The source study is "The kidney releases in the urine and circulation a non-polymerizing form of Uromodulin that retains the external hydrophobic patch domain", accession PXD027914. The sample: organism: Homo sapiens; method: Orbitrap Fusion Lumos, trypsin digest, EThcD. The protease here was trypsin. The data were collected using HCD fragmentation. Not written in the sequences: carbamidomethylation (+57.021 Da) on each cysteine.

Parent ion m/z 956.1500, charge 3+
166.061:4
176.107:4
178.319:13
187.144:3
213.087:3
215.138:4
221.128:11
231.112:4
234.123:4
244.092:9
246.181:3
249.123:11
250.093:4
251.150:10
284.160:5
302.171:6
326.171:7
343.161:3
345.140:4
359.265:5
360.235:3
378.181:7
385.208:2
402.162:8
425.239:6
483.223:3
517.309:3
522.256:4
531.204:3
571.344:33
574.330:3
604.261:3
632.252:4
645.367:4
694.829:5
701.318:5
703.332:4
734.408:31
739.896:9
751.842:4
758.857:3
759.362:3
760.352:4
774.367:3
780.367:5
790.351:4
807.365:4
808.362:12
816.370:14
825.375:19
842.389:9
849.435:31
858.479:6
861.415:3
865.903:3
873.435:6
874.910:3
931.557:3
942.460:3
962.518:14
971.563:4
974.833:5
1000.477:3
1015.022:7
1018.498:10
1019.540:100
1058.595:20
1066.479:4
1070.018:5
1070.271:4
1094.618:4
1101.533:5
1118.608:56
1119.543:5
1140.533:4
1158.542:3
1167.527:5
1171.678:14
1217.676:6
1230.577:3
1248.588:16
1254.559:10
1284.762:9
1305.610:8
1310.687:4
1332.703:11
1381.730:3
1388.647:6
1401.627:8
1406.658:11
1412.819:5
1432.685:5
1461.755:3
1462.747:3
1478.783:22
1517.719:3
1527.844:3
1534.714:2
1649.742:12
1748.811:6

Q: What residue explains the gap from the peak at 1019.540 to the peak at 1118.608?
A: Here the gap is 99.068, a match for valine (V) with its residue mass of 99.068.

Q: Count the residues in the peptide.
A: Number of residues: 26.

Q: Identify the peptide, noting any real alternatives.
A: FTFSTSHPLTEGTQDVVGIDYPDLVK - 0.90

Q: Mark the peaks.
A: 246.18 = y2 | 359.27 = y3 | 571.34 = y5 | 734.41 = y6 | 849.44 = y7 | 962.52 = y8 | 1019.54 = y9 | 1118.61 = y10 | 1217.68 = y11 | 1332.70 = y12 | 873.44 = y24³⁺ | 249.12 = b2 | 483.22 = b4 | 808.36 = b7 | 1018.50 = b9 | 1119.54 = b10 | 1248.59 = b11 | 1305.61 = b12 | 1406.66 = b13 | 1534.71 = b14 | 1649.74 = b15 | 825.38 = b15²⁺ | 1748.81 = b16 | 874.91 = b16²⁺ | 231.11 = b2-H2O | 378.18 = b3-H2O | 790.35 = b7-H2O | 1101.53 = b10-H2O | 1230.58 = b11-H2O | 1388.65 = b13-H2O | 694.83 = b13-H2O²⁺ | 758.86 = b14-H2O²⁺ | 816.37 = b15-H2O²⁺ | 865.90 = b16-H2O²⁺ | 221.13 = a2 | 780.37 = a7 | 187.14 = internal-LT-CO | 213.09 = internal-PD | 215.14 = internal-LT | 244.09 = internal-QD | 326.17 = internal-PDL | 343.16 = internal-QDV | 345.14 = internal-TQD | 385.21 = internal-VGID | 402.16 = internal-GTQD | 425.24 = internal-PDLV | 759.36 = b14-H2O²⁺ iso1